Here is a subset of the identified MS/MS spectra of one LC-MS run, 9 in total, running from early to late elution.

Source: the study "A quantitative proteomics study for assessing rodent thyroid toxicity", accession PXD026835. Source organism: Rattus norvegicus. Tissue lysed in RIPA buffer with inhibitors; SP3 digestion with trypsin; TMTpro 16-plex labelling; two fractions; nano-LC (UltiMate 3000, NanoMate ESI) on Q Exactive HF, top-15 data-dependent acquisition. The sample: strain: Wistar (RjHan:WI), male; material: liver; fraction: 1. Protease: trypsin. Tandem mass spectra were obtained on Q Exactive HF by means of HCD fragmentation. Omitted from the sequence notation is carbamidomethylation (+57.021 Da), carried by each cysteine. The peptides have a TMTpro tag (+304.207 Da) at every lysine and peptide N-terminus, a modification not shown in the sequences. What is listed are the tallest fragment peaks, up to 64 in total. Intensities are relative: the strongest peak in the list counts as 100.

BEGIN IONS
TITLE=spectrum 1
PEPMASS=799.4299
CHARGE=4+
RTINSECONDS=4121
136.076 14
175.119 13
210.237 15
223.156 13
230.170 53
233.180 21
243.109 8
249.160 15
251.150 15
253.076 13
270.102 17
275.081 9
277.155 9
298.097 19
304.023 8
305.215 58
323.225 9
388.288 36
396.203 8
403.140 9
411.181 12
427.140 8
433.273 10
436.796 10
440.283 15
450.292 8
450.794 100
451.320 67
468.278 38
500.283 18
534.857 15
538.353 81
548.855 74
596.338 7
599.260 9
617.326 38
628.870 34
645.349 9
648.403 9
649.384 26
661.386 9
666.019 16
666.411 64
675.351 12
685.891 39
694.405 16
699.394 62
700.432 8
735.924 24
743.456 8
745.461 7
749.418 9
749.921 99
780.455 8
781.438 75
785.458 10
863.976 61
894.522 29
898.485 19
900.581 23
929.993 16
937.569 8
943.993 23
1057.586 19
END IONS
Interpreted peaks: 136.076 imm(Y); 223.156 int. HL-28; 243.109 int. NQ; 249.160 int. LY-28; 251.150 int. HL; 270.102 int. CH-28; 275.081 int. CN; 277.155 int. LY; 298.097 int. CH; 305.215 cleaved tag; 403.140 int. CNQ; 411.181 int. CHL; 427.140 int. ECH; 440.283 a1; 450.794 b2^2+; 451.320 y1; 468.278 b1; 538.353 y2; 548.855 b4^2+; 599.260 int. PVCNQ; 628.870 b5^2+; 648.403 y3-18; 649.384 y3-17; 666.411 y3; 675.351 b11^3+; 685.891 b6^2+; 749.921 b7^2+; 781.438 y4; 863.976 b9^2+; 894.522 y5; 900.581 b2; 943.993 b10^2+; 1057.586 y6
Putative IDs: {"YKPVCNQVECHLYLN[+0.9840]QSK picked at isotope +1": 0.90}
Chemical formula: C123[13C]21H228N30[15N]6O40S2

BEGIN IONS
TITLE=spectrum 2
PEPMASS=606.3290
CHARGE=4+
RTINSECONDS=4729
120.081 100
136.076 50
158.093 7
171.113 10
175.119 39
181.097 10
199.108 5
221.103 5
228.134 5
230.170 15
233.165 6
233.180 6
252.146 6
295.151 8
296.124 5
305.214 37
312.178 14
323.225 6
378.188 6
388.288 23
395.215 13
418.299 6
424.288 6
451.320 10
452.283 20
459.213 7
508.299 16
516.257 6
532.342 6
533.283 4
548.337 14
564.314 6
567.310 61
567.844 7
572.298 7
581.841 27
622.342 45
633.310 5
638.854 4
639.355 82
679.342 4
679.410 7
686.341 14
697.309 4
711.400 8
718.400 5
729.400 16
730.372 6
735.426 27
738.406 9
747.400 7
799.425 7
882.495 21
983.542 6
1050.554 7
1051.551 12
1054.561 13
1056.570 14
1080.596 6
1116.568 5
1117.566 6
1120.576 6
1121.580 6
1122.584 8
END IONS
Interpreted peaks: 120.081 imm(F); 136.076 imm(Y); 158.093 y1-17; 171.113 int. PT-28; 175.119 y1; 181.097 int. PT-18; 199.108 int. PT; 228.134 int. LN; 295.151 y2-17; 305.214 cleaved tag; 312.178 y2; 395.215 y3-64; 424.288 a1; 452.283 b1; 459.213 y3; 508.299 y4-64; 548.337 int. KD; 567.310 b2; 572.298 y4; 581.841 b4^2+; 622.342 y5-64; 639.355 b5^2+; 686.341 y5; 711.400 int. DYK; 729.400 b7-18^2+; 730.372 b3; 735.426 y6-64; 738.406 b7^2+; 799.425 y6; 882.495 y7-64; 983.542 y8-64; 1080.596 y9-64
Putative IDs: {"FDYKDPTFLNLM[+15.9949]HR picked at isotope +1": 0.99}
Chemical formula: C99[13C]14H171N23[15N]4O29S
Protein: Cytochrome P450 2C11 (Cyp2c11, P08683)
Location: 187-200

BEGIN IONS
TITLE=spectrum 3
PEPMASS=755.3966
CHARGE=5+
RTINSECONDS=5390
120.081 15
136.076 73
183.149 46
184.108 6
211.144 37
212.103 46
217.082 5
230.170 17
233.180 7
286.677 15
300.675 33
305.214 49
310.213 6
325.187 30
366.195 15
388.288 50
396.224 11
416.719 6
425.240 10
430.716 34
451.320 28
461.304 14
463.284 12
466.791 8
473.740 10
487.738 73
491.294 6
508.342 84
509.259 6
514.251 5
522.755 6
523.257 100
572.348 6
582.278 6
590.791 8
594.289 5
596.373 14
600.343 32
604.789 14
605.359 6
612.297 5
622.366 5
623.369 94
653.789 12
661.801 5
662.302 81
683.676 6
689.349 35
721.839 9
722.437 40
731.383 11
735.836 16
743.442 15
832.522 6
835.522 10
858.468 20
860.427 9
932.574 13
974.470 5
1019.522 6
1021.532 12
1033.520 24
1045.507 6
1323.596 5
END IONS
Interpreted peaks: 120.081 imm(F); 136.076 imm(Y); 183.149 int. PL-28; 184.108 int. PN-28; 211.144 int. PL; 212.103 int. PN; 217.082 int. SE; 300.675 b3^2+; 305.214 cleaved tag; 310.213 int. PLV; 325.187 int. PNL; 366.195 b4^2+; 396.224 int. PNLA; 425.240 int. PLVD; 430.716 b5^2+; 451.320 y1; 463.284 b2; 466.791 y6^2+; 487.738 b6^2+; 508.342 y2; 514.251 b7-18^2+; 523.257 b7^2+; 572.348 a3; 596.373 int. YK; 600.343 b3; 604.789 b8^2+; 605.359 y3-18; 612.297 int. PNLASE; 623.369 y3; 653.789 b9-17^2+; 662.302 b9^2+; 689.349 b12^3+; 722.437 y4; 731.383 b4; 735.836 b10^2+; 743.442 int. FYK; 835.522 y5; 858.468 int. DFYK; 860.427 b5; 932.574 y6; 974.470 b6; 1033.520 b12^2+; 1045.507 b7; 1323.596 b9
Putative IDs: {"GTHMENAYDFYKPNLASEYPLVDGK picked at isotope +1": 0.98}
Chemical formula: C153[13C]21H262N34[15N]6O50S
Protein: Hydroxymethylglutaryl-CoA synthase, mitochondrial (Hmgcs2, P22791)
Location: 232-256

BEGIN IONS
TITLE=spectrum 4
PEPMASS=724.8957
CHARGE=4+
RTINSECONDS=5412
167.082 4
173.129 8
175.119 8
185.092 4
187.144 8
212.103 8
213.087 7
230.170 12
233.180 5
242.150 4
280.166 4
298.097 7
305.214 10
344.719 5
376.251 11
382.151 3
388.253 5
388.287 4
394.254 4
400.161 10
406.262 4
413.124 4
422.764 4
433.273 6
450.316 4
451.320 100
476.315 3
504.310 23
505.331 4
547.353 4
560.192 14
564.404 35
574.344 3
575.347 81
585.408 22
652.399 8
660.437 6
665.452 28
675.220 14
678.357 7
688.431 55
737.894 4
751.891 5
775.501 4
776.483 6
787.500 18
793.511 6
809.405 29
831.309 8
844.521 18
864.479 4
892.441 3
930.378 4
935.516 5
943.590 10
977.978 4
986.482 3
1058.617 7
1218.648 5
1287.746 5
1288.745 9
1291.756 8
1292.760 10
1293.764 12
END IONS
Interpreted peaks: 167.082 int. PS-18; 185.092 int. PS; 213.087 int. DP; 242.150 int. LQ; 298.097 int. CH; 305.214 cleaved tag; 376.251 b1; 388.253 y4-18^2+; 400.161 int. HFD; 413.124 int. N[+0.9840]CH; 433.273 b2; 451.320 y1; 476.315 a3; 504.310 b3; 547.353 a4; 560.192 int. N[+0.9840]CHF; 564.404 y2; 575.347 b4; 660.437 a5; 665.452 y3; 678.357 b11^2+; 688.431 b5; 751.891 b12^2+; 775.501 y4-18; 776.483 y4-17; 787.500 b6; 793.511 y4; 809.405 b13^2+; 844.521 b7; 892.441 b15-18^2+; 943.590 b8; 986.482 b17-18^2+; 1058.617 b9; 1218.648 b10
Putative IDs: {"AGAAIVGVN[+0.9840]CHFDPSTSLQTIK picked at isotope +1": 0.90}
Chemical formula: C115[13C]14H209N29[15N]4O39S

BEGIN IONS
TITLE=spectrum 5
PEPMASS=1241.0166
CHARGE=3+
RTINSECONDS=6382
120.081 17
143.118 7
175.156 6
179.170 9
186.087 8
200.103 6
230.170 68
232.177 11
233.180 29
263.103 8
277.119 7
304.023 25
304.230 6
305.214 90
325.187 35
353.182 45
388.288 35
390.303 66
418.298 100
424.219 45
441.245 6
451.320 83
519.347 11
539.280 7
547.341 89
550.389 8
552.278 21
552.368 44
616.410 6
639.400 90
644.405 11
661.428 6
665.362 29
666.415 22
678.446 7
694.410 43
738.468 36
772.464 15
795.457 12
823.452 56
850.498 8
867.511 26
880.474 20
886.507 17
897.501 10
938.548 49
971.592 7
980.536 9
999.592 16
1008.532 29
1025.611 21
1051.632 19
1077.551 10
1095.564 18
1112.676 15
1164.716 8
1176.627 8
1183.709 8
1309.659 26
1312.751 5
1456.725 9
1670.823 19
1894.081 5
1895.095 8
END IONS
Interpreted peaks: 120.081 imm(F); 186.087 int. GQ; 263.103 int. DF; 277.119 int. EF; 305.214 cleaved tag; 390.303 a1; 418.298 b1; 451.320 y1; 519.347 a2; 547.341 b2; 552.368 y2; 639.400 y3; 644.405 int. PNK; 666.415 a3; 694.410 b3; 738.468 y4; 772.464 int. PNKQ; 795.457 a4; 823.452 b4; 867.511 y5; 880.474 b5; 886.507 int. PNKQN; 938.548 y6; 980.536 a6; 999.592 int. PNKQNL; 1008.532 b6; 1025.611 y13^2+; 1051.632 y7; 1077.551 b7-18; 1095.564 b7; 1164.716 y8; 1176.627 b8-18; 1309.659 b9; 1456.725 b10; 1670.823 b12
Putative IDs: {"IEFEGQSVDFVDPNKQNLIAEVSTK picked at isotope +1": 0.99}
Chemical formula: C148[13C]21H270N34[15N]6O52
Protein: Carbamoyl-phosphate synthase [ammonia], mitochondrial (Cps1, P07756)
Location: 183-207

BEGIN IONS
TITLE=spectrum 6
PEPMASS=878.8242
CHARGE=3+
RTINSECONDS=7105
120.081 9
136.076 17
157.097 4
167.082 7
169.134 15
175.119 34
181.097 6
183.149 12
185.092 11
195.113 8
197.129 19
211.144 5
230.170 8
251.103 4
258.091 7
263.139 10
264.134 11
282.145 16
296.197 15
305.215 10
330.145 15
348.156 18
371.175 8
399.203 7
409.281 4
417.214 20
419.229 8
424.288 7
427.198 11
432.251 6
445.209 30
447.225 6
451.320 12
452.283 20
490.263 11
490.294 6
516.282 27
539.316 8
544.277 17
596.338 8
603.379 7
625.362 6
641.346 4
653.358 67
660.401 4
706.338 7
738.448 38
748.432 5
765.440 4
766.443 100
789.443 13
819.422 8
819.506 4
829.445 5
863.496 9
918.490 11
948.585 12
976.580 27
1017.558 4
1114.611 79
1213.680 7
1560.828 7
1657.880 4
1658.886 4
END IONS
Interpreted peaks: 120.081 imm(F); 136.076 imm(Y); 157.097 int. PS-28; 167.082 int. PS-18; 169.134 int. VP-28; 175.119 y1; 183.149 int. LP-28; 185.092 int. PS; 195.113 int. PP; 197.129 int. VP; 211.144 int. LP; 251.103 int. SY; 263.139 int. YV; 264.134 int. PPS-18; 282.145 int. PPS; 296.197 int. VPV; 305.215 cleaved tag; 330.145 int. PSY-18; 348.156 int. PSY; 409.281 int. PVVL; 424.288 a1; 445.209 int. PPSY; 447.225 int. PSYV; 452.283 b1; 490.263 y4; 539.316 b2; 544.277 int. PPSYV; 596.338 b3; 625.362 a4; 653.358 b4; 706.338 y6; 738.448 a5; 748.432 b5-18; 766.443 b5; 819.422 y7; 829.445 y15^2+; 863.496 b6; 918.490 y8; 948.585 a7; 976.580 b7; 1017.558 y9; 1114.611 y10; 1213.680 y11; 1560.828 y14; 1657.880 y15; 1658.886 y15 isotope
Putative IDs: {"FSGGLPLPPSYVPVVLSELSDR picked at isotope +1": 0.99}
Chemical formula: C116[13C]7H194N26[15N]2O35
Protein: UDP-glucuronosyltransferase 2B1 (Ugt2b1, P09875)
Location: 184-205

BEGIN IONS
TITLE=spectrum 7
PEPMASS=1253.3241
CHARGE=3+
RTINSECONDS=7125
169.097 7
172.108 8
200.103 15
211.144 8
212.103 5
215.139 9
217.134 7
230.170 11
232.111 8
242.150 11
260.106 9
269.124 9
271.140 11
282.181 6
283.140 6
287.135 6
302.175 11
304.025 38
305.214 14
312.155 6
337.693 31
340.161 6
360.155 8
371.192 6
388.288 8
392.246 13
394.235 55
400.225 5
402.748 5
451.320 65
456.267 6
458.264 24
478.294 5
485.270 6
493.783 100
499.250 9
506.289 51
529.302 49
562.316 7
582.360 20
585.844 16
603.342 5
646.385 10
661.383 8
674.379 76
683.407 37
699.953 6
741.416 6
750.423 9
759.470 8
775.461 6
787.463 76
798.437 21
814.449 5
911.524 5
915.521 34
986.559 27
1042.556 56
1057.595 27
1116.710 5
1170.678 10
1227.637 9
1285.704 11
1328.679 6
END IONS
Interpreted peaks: 169.097 int. PA; 172.108 int. QA-28; 200.103 int. QA; 212.103 int. NP; 215.139 int. LT; 232.111 int. CV-28; 242.150 int. IQ; 260.106 int. CV; 269.124 int. TGQ-18; 271.140 int. QAA; 282.181 int. PAI; 283.140 int. NPA; 287.135 int. TGQ; 305.214 cleaved tag; 360.155 int. PFD; 371.192 int. AAID; 392.246 b1; 451.320 y1; 478.294 a2; 506.289 b2; 582.360 y2; 603.342 b3; 646.385 a4; 674.379 b4; 683.407 y3; 759.470 a5; 787.463 b5; 798.437 y4; 915.521 b6; 986.559 b7; 1042.556 y6; 1057.595 b8; 1170.678 b9; 1227.637 y8; 1285.704 b10; 1328.679 y9
Putative IDs: {"SNPAIQAAIDLTAGAAGGTACVLTGQPFDTMK picked at isotope +2": 0.99}
Chemical formula: C150[13C]14H269N39[15N]4O52S2
Protein: Mitochondrial ornithine transporter 1 (Slc25a15, A0A0G2K309)
Location: 3-34

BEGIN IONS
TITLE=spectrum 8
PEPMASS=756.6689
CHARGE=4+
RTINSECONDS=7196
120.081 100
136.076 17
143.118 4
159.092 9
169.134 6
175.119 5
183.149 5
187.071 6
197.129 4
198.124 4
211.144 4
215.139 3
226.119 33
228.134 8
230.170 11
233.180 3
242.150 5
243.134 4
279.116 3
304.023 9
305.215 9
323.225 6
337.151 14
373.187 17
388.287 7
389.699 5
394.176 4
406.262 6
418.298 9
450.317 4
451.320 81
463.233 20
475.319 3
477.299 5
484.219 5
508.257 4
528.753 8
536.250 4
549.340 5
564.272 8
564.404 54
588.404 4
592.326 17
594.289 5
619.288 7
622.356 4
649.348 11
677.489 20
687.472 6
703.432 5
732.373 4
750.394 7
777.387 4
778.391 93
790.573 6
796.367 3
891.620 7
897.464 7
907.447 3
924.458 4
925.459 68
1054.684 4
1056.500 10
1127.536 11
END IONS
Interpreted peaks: 120.081 imm(F); 136.076 imm(Y); 187.071 int. AD; 197.129 int. TL-18; 198.124 int. PQ-28; 215.139 int. TL; 226.119 int. PQ; 228.134 int. AVG; 242.150 int. GAI; 243.134 int. IE; 279.116 int. FM; 305.215 cleaved tag; 373.187 int. PQF; 406.262 b1; 451.320 y1; 477.299 b2; 536.250 int. PQFY; 564.404 y2; 592.326 b3; 649.348 b4; 677.489 y3; 750.394 a5; 778.391 b5; 790.573 y4; 891.620 y5; 897.464 a6; 907.447 b6-18; 925.459 b6; 1054.684 y6; 1056.500 b7; 1127.536 b8
Putative IDs: {"TADGEFMAVGAIEPQFYTLLLK picked at isotope +1": 0.99}
Chemical formula: C128[13C]14H222N26[15N]4O39S
Protein: Alpha-methylacyl-CoA racemase (Amacr, P70473)
Location: 225-246

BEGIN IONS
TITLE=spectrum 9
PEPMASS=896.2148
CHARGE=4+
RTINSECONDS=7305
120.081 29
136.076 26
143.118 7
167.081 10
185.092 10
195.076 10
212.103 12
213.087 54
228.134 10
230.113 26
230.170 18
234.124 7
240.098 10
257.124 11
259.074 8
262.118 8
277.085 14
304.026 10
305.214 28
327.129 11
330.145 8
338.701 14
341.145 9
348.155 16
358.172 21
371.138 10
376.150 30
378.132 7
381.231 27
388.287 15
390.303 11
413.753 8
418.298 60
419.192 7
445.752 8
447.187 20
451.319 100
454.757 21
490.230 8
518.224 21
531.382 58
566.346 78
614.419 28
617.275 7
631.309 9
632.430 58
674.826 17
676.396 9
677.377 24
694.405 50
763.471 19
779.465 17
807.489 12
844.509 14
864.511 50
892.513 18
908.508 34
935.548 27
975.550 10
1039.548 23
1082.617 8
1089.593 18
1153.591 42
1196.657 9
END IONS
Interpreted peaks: 120.081 imm(F); 136.076 imm(Y); 185.092 int. PD-28; 212.103 int. NP; 213.087 int. PD; 228.134 int. LN; 230.113 int. TQ; 234.124 int. NF-28; 257.124 int. QQ; 259.074 int. M[+15.9949]E-18; 262.118 int. NF; 277.085 int. M[+15.9949]E; 305.214 cleaved tag; 327.129 int. NPD; 338.701 y3-18^2+; 358.172 int. TQQ; 376.150 int. PDY; 378.132 int. TM[+15.9949]E; 390.303 a1; 418.298 b1; 447.187 int. PDYA; 451.319 y1; 518.224 int. PDYAA; 531.382 b2; 566.346 y2; 614.419 b3-18; 631.309 int. PDYAAI; 632.430 b3; 676.396 y3-18; 677.377 y3-17; 694.405 y3; 779.465 b4; 807.489 y4; 844.509 b5-64; 864.511 y5; 908.508 b5; 935.548 y6; 975.550 b6-64; 1039.548 b6; 1082.617 y7; 1089.593 b7-64; 1153.591 b7; 1196.657 y8
Putative IDs: {"LLTM[+15.9949]EMNPDYAAITQQMLNFAGLQDK picked at isotope +1": 0.85, "LLTMEM[+15.9949]NPDYAAITQQMLNFAGLQDK picked at isotope +1": 0.10}
Localization is not certain.
Chemical formula: C145[13C]14H256N34[15N]4O48S3
Protein: Catechol O-methyltransferase (Comt, P22734)
Location: 129-154